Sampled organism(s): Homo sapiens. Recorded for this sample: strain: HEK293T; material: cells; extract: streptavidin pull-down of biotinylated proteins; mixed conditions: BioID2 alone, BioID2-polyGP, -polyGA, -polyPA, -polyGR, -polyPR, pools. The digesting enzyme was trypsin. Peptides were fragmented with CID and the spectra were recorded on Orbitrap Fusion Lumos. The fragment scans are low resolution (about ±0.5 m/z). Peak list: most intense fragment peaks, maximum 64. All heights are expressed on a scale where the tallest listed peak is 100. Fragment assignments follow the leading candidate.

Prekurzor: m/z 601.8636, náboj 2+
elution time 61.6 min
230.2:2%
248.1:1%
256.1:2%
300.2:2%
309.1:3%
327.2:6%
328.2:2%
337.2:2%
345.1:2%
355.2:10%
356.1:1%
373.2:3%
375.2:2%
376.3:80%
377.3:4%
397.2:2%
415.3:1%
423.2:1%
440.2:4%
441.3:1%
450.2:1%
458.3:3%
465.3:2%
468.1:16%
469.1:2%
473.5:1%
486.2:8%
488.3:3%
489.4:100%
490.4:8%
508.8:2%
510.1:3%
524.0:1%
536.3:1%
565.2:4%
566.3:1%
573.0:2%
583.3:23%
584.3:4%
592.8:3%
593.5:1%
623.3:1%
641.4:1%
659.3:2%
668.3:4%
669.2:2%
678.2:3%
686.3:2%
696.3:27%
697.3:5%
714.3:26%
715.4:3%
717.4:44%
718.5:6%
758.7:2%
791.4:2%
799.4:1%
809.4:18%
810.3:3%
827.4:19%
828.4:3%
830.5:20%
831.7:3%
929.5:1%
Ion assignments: 489.4 y2; 376.3 y1; 717.4 y4; 696.3 b7-18; 714.3 b7; 583.3 b6-18; 830.5 y5; 827.4 b8; 809.4 b8-18; 468.1 b5-18; 355.2 b4-18; 486.2 b5; 490.4 y2+i; 718.5 y4+i; 697.3 b7-18+i; 377.3 y1+i; 584.3 b6-18+i; 373.2 b4; 715.4 b7+i; 810.3 b8-18+i; 828.4 b8+i; 458.3 a5; 831.7 y5+i; 469.1 b5-18+i; 356.1 b4-18+i
Suggested sequence: EGSVLDILK[TMT6plex], probability 99%
Modifications: a TMT 6/10/11-plex tag on K9 | Elemental formula: C51[13C]4H96N11[15N]O17 | Theoretical neutral mass: 1201.7121 Da | Matched intensity: 84% | Protein match: Nuclear pore complex protein Nup153 (NUP153, P49790) | Organism: Homo sapiens | Measured neutral mass: 1201.713 Da | Order not fixed by the main ion series: E1-V4, D6-I7